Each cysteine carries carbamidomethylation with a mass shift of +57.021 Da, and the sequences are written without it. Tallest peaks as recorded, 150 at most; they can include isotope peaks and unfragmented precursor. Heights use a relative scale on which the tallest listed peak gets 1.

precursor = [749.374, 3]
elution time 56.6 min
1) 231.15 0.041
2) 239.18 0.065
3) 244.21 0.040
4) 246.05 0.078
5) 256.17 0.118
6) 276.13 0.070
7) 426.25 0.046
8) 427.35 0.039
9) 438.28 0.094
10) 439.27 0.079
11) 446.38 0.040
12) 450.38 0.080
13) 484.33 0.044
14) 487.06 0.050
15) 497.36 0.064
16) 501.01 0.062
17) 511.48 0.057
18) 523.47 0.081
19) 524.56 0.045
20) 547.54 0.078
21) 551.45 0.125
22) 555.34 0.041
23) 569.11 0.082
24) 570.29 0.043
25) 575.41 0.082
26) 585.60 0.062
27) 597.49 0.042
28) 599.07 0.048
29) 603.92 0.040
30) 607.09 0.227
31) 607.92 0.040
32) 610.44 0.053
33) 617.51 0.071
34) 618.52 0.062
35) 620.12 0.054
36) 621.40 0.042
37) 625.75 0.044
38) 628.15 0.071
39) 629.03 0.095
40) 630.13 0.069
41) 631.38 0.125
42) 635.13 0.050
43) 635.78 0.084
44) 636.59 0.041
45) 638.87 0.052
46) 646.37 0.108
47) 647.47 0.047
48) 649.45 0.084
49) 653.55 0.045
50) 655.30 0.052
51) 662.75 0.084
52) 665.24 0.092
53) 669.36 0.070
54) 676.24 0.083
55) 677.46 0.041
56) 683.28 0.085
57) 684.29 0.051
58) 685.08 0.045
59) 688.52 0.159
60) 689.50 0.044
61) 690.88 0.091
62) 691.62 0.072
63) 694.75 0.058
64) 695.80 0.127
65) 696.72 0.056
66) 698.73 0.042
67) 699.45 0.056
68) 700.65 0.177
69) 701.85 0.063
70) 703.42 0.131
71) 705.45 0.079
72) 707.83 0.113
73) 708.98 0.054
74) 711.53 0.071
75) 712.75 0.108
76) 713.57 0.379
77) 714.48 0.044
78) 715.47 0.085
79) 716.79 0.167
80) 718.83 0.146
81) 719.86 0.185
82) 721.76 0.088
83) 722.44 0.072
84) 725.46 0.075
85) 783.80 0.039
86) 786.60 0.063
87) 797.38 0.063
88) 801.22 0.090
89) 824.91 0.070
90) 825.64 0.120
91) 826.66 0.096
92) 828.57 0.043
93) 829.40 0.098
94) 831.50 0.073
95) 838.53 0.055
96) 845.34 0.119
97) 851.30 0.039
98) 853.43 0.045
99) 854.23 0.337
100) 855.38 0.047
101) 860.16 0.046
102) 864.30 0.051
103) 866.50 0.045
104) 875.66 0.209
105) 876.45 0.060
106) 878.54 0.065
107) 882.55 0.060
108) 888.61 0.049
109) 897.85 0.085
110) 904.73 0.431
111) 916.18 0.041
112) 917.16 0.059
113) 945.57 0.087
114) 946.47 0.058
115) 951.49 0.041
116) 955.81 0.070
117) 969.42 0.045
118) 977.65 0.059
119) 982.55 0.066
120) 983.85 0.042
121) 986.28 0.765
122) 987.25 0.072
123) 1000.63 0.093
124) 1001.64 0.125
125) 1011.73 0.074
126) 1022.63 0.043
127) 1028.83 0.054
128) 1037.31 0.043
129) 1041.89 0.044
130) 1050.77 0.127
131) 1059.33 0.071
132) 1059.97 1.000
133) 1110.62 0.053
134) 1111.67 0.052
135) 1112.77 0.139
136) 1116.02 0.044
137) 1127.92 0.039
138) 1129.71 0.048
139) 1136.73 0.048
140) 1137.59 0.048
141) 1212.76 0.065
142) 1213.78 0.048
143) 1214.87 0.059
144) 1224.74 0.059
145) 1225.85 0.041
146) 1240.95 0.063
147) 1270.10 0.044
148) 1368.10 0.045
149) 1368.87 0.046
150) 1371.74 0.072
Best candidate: KFYTGGVEEVNFKTAAEEAR
Confidence: firm, 99%
Other candidates: -
Modified residues: none
Formula: C100H152N26O33
Theoretical neutral mass: 2245.1015 Da
Bonds covered: 11 of 19
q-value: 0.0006
Neutral mass: 2245.100 Da
Order not shown by the fragments: G6-E8, E9-V10, K13-T14, A16-R20
Labelled peaks: 1059.97 is y19 2+; 986.28 is y18 2+; 904.73 is y17 2+; 854.23 is y16 2+; 875.66 is y8; 825.64 is y15 2+; 646.37 is y6; 438.28 is y8 2+; 801.22 is b14 2+; 683.28 is y12 2+; 569.11 is y10 2+; 575.41 is y5; 1371.74 is b12; 276.13 is b2; 882.55 is b8; 1110.62 is b10; 647.47 is y6 iso1; 1022.63 is y9

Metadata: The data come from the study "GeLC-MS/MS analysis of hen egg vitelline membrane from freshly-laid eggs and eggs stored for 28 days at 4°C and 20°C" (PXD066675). The sample analysed here came from Gallus gallus. Protein cleavage by trypsin. Instrument used: LTQ Orbitrap Velos. Expect fragment mass errors of up to 0.5 m/z.